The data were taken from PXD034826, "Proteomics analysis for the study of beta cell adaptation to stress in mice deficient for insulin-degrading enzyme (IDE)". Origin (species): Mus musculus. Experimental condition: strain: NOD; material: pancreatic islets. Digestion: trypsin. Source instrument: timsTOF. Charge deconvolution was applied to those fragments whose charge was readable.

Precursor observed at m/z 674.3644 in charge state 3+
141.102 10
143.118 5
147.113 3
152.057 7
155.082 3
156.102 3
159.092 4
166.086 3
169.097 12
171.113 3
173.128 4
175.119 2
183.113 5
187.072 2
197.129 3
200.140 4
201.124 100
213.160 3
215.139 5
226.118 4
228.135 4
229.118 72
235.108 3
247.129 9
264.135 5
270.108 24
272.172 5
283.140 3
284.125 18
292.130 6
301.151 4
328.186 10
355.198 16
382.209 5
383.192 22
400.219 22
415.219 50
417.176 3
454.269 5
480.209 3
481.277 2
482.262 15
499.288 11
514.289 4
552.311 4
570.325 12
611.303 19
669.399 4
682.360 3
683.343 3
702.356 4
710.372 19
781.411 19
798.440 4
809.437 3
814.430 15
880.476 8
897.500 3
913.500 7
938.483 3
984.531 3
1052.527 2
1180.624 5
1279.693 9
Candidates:
1) DIVPGDIVEVAVGDKVPADL (0.60)
2) DIVPGDIVEVAVGDKVPADI (0.35)
Observed mass: 2020.071 Da
Fragment assignments, taking the likeliest candidate: 201.124: a2, 229.118: b2, 415.219: y4, 270.108: internal PGD, 400.219: internal VGDK, 383.192: internal PGDI, 710.372: b7, 611.303: internal PGDIVE, 284.125: internal PAD, 814.430: y8, 482.262: b5, 169.097: internal PA, 328.186: b3, 141.102: internal PA-CO, 247.129: y2, 913.500: y9, 143.118: internal VA-CO, 454.269: a5, 301.151: internal GDK, 228.135: internal AVG, 514.289: y5, 171.113: internal VA, 984.531: y10, 809.437: b8, 155.082: internal PG, 213.160: internal IV, 938.483: b9, 197.129: internal VP, 187.072: internal AD